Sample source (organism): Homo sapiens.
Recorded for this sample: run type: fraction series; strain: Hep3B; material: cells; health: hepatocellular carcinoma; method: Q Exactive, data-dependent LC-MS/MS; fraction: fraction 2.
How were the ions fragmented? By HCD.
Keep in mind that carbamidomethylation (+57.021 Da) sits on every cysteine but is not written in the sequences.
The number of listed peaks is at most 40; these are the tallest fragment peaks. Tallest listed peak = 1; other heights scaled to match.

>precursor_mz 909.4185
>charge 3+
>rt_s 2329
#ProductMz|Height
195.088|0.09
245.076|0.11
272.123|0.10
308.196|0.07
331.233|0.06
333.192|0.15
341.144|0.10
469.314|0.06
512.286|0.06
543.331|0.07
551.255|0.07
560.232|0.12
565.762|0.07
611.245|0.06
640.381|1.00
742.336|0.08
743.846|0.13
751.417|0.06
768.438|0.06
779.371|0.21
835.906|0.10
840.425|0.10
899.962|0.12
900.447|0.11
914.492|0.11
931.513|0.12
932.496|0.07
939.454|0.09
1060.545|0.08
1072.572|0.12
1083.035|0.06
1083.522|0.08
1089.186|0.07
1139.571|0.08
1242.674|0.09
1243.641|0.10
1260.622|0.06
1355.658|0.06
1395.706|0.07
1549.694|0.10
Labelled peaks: {"272.123": "b3", "308.196": "internal-PPI", "333.192": "y2", "341.144": "b4-H2O", "543.331": "y4", "560.232": "b6", "640.381": "y5", "742.336": "b8-H2O", "751.417": "y6-NH3", "768.438": "y6", "931.513": "y7", "1060.545": "y8", "1260.622": "y10"}
Best candidate: (ac)-AASSNSSLSGSSVSSDAEEYQPPIWK [probable]
Theoretical neutral mass: 2725.2355 Da; Bond coverage: 9 of 25; From protein: Beta-chimaerin (CHN2, P52757); Location: 2-27; Taxon: Homo sapiens; Residues whose order the peaks leave open: A1-S3, S4-S6, S7-D16, A17-E18, P23-I24, W25-K26